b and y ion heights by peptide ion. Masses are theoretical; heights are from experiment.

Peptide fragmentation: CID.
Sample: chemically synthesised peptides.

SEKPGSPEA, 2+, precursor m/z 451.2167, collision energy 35
217.0819 = 470 "b2+"
219.0975 = 20 "y2+"
316.1503 = 650 "y3+"
342.1716 = 110 "b7++"
345.1768 = 140 "b3+"
403.1823 = 40 "y4+"
406.6929 = 880 "b8++"
407.7007 = 160 "y8++"
442.2296 = 1000 "b4+"
499.2511 = 30 "b5+"
557.2566 = 410 "y6+"
586.2831 = 560 "b6+"
683.3359 = 20 "b7+"
685.3515 = 730 "y7+"
812.3785 = 110 "b8+"
814.3941 = 10 "y8+"

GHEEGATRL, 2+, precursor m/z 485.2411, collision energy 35
195.0876 = 610 "b2+"
230.6475 = 40 "y4++"
259.1583 = 10 "y5++"
288.2030 = 40 "y2+"
324.1302 = 320 "b3+"
389.2507 = 70 "y3+"
419.6937 = 440 "b8++"
453.1729 = 230 "b4+"
456.7303 = 140 "y8++"
460.2878 = 70 "y4+"
510.1943 = 30 "b5+"
517.3093 = 340 "y5+"
581.2314 = 60 "b6+"
646.3519 = 560 "y6+"
682.2791 = 20 "b7+"
775.3945 = 1000 "y7+"
838.3802 = 10 "b8+"

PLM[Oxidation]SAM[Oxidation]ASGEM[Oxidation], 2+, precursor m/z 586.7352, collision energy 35
166.0532 = 120 "y1+"
295.0958 = 120 "y2+"
352.1173 = 640 "y3+"
358.1795 = 280 "b3+"
439.1493 = 960 "y4+"
445.2115 = 80 "b4+"
510.1864 = 960 "y5+"
516.2487 = 440 "b5+"
657.2219 = 480 "y6+"
663.2841 = 1000 "b6+"
728.2590 = 80 "y7+"
734.3212 = 920 "b7+"
815.2910 = 160 "y8+"
821.3532 = 800 "b8+"
878.3746 = 240 "b9+"
1007.4172 = 880 "b10+"

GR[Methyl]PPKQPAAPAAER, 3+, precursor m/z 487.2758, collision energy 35
175.1190 = 40 "y1+"
228.1455 = 90 "b2+"
272.1479 = 100 "y5++"
275.6766 = 60 "b5++"
304.1616 = 20 "y2+"
307.6665 = 50 "y6++"
325.1983 = 20 "b3+"
339.7059 = 710 "b6++"
343.1850 = 20 "y7++"
375.1987 = 50 "y3+"
388.2323 = 90 "b7++"
391.7114 = 1000 "y8++"
422.2510 = 70 "b4+"
423.7509 = 220 "b8++"
446.2358 = 240 "y4+"
455.7407 = 320 "y9++"
459.2694 = 610 "b9++"
507.7958 = 20 "b10++"
543.2885 = 740 "y5+"
550.3460 = 600 "b5+"
578.8329 = 10 "b12++"
614.3256 = 340 "y6+"
616.8409 = 120 "y12++"
643.3542 = 80 "b13++"
678.4045 = 530 "b6+"
685.3628 = 90 "y7+"
701.8993 = 10 "y13++"
782.4155 = 770 "y8+"
917.5316 = 30 "b9+"

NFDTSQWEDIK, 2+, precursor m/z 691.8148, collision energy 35
260.1969 = 130 "y2+"
262.1186 = 250 "b2+"
375.2238 = 190 "y3+"
377.1456 = 90 "b3+"
478.1932 = 160 "b4+"
504.2664 = 220 "y4+"
561.2591 = 20 "y9++"
565.2253 = 40 "b5+"
634.7933 = 100 "y10++"
818.4043 = 170 "y6+"
879.3632 = 110 "b7+"
905.4363 = 450 "y7+"
1006.4840 = 400 "y8+"
1008.4058 = 120 "b8+"
1121.5110 = 1000 "y9+"
1123.4327 = 140 "b9+"
1236.5167 = 180 "b10+"

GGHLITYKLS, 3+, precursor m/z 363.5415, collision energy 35
106.0499 = 29 "y1+"
219.1339 = 29 "y2+"
239.6423 = 391 "b5++"
252.1091 = 58 "b3+"
255.6497 = 188 "y4++"
290.1661 = 536 "b6++"
306.1736 = 797 "y5++"
347.2289 = 174 "y3+"
365.1932 = 14 "b4+"
371.6978 = 43 "b7++"
435.7452 = 58 "b8++"
478.2773 = 551 "b5+"
487.7871 = 58 "y8++"
492.2873 = 275 "b9++"
510.2922 = 1000 "y4+"
516.2979 = 58 "y9++"
579.3250 = 72 "b6+"
611.3399 = 710 "y5+"
724.4240 = 14 "y6+"

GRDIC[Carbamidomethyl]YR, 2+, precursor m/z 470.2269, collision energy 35
175.1190 = 50 "y1+"
214.1299 = 50 "b2+"
301.6394 = 20 "b5++"
329.1568 = 150 "b3+"
338.1823 = 70 "y2+"
363.6656 = 20 "y5++"
383.1711 = 20 "b6++"
442.2408 = 1000 "b4+"
498.2129 = 130 "y3+"
602.2715 = 90 "b5+"
611.2970 = 230 "y4+"
726.3239 = 240 "y5+"
765.3348 = 120 "b6+"

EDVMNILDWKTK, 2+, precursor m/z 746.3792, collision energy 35
245.0768 = 170 "b2+"
248.1605 = 90 "y2+"
344.1452 = 470 "b3+"
376.2554 = 80 "y3+"
395.7265 = 20 "y6++"
452.2686 = 10 "y7++"
475.1857 = 370 "b4+"
509.2900 = 50 "y8++"
562.3348 = 40 "y4+"
574.8102 = 170 "y9++"
589.2286 = 190 "b5+"
622.8026 = 40 "b10++"
624.3445 = 460 "y10++"
673.3265 = 170 "b11++"
677.3617 = 350 "y5+"
681.8579 = 60 "y11++"
702.3127 = 230 "b6+"
790.4457 = 50 "y6+"
815.3968 = 20 "b7+"
903.5298 = 160 "y7+"
930.4237 = 30 "b8+"
1017.5728 = 1000 "y8+"
1116.5031 = 80 "b9+"
1148.6133 = 580 "y9+"
1244.5980 = 160 "b10+"
1247.6816 = 40 "y10+"
1345.6456 = 130 "b11+"
1362.7086 = 20 "y11+"